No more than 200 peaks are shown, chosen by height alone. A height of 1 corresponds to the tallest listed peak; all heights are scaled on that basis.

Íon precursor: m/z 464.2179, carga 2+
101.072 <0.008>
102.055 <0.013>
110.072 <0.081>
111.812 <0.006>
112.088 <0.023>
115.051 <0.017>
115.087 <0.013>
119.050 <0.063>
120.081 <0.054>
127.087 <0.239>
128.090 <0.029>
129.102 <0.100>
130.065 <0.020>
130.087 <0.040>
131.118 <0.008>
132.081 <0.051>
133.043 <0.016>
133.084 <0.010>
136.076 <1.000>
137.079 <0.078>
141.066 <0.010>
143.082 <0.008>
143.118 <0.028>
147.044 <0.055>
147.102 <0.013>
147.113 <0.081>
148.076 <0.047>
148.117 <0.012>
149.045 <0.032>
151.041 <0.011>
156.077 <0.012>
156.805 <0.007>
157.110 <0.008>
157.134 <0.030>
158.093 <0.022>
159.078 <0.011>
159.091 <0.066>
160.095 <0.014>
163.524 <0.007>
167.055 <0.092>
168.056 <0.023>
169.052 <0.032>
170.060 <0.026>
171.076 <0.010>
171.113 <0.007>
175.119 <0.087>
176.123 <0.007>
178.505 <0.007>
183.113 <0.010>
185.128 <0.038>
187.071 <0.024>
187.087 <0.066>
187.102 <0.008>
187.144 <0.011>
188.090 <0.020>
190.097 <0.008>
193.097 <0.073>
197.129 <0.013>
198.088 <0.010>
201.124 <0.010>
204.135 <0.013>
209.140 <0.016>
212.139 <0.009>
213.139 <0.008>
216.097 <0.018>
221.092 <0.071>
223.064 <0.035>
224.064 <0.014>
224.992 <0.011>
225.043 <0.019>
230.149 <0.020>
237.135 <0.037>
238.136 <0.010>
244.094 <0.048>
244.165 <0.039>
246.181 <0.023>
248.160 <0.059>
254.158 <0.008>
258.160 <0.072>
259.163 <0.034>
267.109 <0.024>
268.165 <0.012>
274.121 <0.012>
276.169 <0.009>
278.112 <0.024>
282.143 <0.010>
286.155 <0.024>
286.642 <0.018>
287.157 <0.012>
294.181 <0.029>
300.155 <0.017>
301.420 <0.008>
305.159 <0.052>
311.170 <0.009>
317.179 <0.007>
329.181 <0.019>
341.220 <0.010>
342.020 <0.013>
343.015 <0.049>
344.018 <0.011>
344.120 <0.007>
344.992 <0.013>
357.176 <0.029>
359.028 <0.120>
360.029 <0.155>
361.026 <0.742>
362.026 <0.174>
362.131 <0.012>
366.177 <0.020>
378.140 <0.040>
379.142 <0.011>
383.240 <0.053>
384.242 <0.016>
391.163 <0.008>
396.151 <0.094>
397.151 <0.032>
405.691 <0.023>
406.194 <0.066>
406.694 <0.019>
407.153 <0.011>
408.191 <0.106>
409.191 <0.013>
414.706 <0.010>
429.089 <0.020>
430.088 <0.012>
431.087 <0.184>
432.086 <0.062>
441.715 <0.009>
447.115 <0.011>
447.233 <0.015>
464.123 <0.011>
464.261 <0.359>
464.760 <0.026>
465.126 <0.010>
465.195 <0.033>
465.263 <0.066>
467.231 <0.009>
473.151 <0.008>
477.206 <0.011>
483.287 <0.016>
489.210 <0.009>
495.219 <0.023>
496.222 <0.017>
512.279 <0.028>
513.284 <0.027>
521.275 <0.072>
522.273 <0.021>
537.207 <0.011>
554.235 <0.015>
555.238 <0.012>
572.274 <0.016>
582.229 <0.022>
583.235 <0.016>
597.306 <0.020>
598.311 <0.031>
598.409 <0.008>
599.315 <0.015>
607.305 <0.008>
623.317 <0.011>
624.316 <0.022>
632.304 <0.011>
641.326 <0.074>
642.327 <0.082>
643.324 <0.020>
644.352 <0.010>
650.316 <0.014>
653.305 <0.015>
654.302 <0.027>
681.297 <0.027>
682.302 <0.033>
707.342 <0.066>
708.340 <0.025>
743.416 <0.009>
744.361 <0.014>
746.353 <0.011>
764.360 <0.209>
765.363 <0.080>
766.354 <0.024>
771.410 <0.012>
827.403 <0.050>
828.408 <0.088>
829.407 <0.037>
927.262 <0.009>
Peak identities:
ion	m/z
y1 +K	147.11
y2 +T	248.16
y3 +C(cam)	408.19
y4 +L	521.28
y5 +E	650.32
y6 +G	707.34
y7 +G	764.36
b2 +YG	221.09
b3 +G	278.11
b4 +E	407.15
y1-H2O	129.10
y1-NH3	130.09
y2-H2O	230.15
y3-NH3	391.16
y5-H2O	632.30
y7-H2O	746.35
a2	193.10
int(GGE)	244.09
int(GEL-H2O)	282.14
int(GEL)	300.16
int(GGEL)	357.18
immonium E	102.06
immonium C(cam)	133.04
immonium Y	136.08
immonium Y iso1	137.08
y1 iso1	148.12
y3 iso1	409.19
y4 iso1	522.27
y6 iso1	708.34
y7 iso1	765.36
Candidate sequences: {"YGGELC(cam)TK": "very strong"}
Modifications: carbamidomethylation on C6
Calculated mass: 926.4168 Da
Backbone bonds with an ion: 7 of 7
Neutral mass: 926.421 Da

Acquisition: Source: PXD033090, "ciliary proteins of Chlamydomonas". The sample is from Chlamydomonas reinhardtii. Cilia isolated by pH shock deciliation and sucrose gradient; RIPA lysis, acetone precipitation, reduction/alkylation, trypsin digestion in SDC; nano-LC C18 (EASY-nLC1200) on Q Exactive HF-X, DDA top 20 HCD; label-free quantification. Sample details: strain: 21gr (CC-1690, mt+); genotype: wild type; material: cilia. enzyme=trypsin. Tandem mass spectra were obtained by HCD.